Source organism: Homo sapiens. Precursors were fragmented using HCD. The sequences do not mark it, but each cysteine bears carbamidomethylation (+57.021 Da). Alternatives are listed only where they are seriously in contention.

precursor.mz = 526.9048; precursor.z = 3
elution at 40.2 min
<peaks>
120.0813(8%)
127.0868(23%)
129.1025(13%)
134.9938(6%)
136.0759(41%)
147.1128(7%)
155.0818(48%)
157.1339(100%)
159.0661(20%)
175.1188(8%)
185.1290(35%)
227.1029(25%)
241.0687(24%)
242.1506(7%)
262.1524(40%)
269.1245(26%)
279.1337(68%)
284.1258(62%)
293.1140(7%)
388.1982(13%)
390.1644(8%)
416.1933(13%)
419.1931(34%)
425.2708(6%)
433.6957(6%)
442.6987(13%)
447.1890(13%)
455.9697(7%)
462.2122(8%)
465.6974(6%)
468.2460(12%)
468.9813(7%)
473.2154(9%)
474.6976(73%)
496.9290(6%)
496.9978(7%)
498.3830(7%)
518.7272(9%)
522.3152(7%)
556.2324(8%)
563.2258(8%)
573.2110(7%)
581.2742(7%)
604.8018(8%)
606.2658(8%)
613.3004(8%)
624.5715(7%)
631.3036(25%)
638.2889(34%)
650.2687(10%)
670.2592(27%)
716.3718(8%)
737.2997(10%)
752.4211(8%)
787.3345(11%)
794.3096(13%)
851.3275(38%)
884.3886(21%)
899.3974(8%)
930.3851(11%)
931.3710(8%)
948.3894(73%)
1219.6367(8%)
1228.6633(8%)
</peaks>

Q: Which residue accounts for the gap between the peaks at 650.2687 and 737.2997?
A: The gap equals 87.0310 and corresponds to serine (S), which has a residue mass of 87.0320.

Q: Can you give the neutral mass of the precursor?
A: Subtract 1.00728 from the m/z and multiply the result by 3: 1577.693 Da.

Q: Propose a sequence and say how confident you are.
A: ALGPEYPGGSSM[Oxidation]HPY [almost certain, 99%]

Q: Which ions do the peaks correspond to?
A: 127.0868 [GP-CO internal], 136.0759 [immonium Y], 155.0818 [GP internal], 157.1339 [a(2)], 185.1290 [b(2)], 227.1029 [PE internal], 242.1506 [b(3)], 279.1337 [y(2)], 284.1258 [GPE internal], 293.1140 [EY internal], 390.1644 [PEY internal], 416.1933 [y(3)], 442.6987 [y(9)-CH4SO²⁺], 447.1890 [GPEY internal], 465.6974 [y(9)-H2O²⁺], 468.2460 [b(5)], 474.6976 [y(9)²⁺], 556.2324 [y(10)²⁺], 563.2258 [y(4)], 613.3004 [b(6)-H2O], 631.3036 [b(6)], 650.2687 [y(5)], 737.2997 [y(6)], 787.3345 [y(8)-CH4SO], 794.3096 [y(7)], 851.3275 [y(8)], 884.3886 [y(9)-CH4SO], 930.3851 [y(9)-H2O], 948.3894 [y(9)]